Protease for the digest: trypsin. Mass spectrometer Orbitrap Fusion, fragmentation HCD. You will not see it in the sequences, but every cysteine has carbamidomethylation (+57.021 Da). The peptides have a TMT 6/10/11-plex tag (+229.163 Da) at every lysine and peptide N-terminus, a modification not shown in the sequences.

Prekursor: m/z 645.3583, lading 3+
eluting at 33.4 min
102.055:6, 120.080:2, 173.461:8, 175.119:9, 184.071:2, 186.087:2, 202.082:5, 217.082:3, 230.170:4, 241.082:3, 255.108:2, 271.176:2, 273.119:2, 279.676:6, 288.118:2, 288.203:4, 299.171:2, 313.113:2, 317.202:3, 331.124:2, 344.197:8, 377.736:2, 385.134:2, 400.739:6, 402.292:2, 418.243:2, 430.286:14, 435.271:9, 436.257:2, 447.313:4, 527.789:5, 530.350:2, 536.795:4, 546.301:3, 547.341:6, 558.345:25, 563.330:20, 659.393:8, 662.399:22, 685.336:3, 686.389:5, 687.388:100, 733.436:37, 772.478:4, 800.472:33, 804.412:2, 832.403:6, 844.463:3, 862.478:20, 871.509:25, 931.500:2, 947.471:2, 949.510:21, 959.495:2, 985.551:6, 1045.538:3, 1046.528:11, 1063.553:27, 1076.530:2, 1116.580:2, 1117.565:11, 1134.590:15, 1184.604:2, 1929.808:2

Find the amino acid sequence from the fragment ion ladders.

A neutral mass of 1933.053 Da follows from the precursor at m/z 645.3583 with charge 3+.

y series, read from the C-terminus, starting from water plus a proton (19.018):
y1 175.119: +156.101 = R
y2 288.203: +113.084 = L/I
y3 435.271: +147.068 = F
y4 563.330: +128.059 = Q
y5 662.399: +99.069 = V
y6 733.436: +71.037 = A
y7 862.478: +129.042 = E
y8 949.510: +87.032 = S
y9 1063.553: +114.043 = N
y10 1134.590: +71.037 = A
MH+ exceeds the last y ion by 799.47, corresponding to residues left unassigned

Starting from a proton (1.007), the b series reads from the N-terminus:
b1 317.202: +316.195 = S with the terminal +229.16
b2 430.286: +113.084 = L/I
b3 558.345: +128.059 = Q
b4 687.388: +129.043 = E
b5 800.472: +113.084 = L/I
b6 871.509: +71.037 = A
b7 985.551: +114.042 = N

The peptide that matches is SLQELANSEAVQFLR, with a calculated mass of 1933.047 Da. The ladders do not distinguish L from I.

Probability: 99%
Peaks accounted for: Imm-E at 102.055 | Imm-F at 120.080 | y(1) at 175.119 | internal NS-H2O at 184.071 | internal AN at 186.087 | internal NS at 202.082 | internal SE at 217.082 | whole tag at 230.170 | internal ANS-H2O at 255.108 | y(2)-NH3 at 271.176 | internal ANS at 273.119 | internal SEA at 288.118 | y(2) at 288.203 | internal LAN at 299.171 | internal NSE-H2O at 313.113 | b(1) at 317.202 | internal NSE at 331.124 | a(2) at 402.292 | y(3)-NH3 at 418.243 | b(2) at 430.286 | y(3) at 435.271 | a(3) at 530.350 | y(4)-NH3 at 546.301 | b(3) at 558.345 | y(4) at 563.330 | a(4) at 659.393 | y(5) at 662.399 | b(4) at 687.388 | y(6) at 733.436 | a(5) at 772.478 | b(5) at 800.472 | y(7)-H2O at 844.463 | y(7) at 862.478 | b(6) at 871.509 | y(8)-H2O at 931.500 | y(8) at 949.510 | b(7) at 985.551 | y(9)-H2O at 1045.538 | y(9)-NH3 at 1046.528 | y(9) at 1063.553 | y(10)-H2O at 1116.580 | y(10)-NH3 at 1117.565 | y(10) at 1134.590 | b(9)-NH3 at 1184.604
Probably co-isolated: DPENFPFVVLGNK (3+, m/z 645.37): y(3) at 547.341 | b(4) at 685.336 | b(5) at 832.403 | b(7) at 1076.530